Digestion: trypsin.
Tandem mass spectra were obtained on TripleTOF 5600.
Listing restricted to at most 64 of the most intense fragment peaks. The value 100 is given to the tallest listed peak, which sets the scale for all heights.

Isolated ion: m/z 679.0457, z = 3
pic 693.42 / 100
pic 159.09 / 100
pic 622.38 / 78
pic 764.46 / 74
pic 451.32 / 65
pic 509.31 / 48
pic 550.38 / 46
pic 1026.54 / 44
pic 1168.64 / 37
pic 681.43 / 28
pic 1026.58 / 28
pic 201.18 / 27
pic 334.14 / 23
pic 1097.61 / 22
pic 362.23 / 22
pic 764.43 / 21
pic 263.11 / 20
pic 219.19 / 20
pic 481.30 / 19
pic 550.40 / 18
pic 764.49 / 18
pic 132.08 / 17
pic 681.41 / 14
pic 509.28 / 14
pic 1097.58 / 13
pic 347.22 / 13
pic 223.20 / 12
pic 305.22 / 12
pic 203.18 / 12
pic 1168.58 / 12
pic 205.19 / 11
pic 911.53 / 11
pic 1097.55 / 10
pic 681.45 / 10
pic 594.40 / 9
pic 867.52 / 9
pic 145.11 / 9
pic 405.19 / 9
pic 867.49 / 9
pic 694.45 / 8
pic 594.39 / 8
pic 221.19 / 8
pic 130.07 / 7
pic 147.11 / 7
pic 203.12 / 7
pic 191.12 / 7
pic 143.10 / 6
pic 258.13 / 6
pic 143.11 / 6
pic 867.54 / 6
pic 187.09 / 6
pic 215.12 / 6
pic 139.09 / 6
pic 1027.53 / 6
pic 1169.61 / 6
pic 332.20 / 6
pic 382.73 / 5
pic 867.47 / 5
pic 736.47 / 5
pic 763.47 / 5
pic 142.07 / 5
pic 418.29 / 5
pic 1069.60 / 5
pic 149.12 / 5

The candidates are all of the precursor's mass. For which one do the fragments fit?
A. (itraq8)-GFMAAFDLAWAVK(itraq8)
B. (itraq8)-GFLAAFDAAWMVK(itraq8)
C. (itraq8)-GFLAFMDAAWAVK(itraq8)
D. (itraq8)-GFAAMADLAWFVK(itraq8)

Pick B, (itraq8)-GFLAAFDAAWMVK(itraq8).

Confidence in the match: confident, 99%
Fragment annotation: 159.09: imm(W); 258.13: AW internal; 334.14: AFD internal; 362.23: b1; 451.32: y1; 481.30: a2; 509.31: b2; 550.38: y2; 594.39: a3; 622.38: b3; 681.43: y3; 693.42: b4; 736.47: a5; 764.46: b5; 867.52: y4; 911.53: b6; 1026.54: b7; 1069.60: a8; 1097.58: b8; 1168.64: b9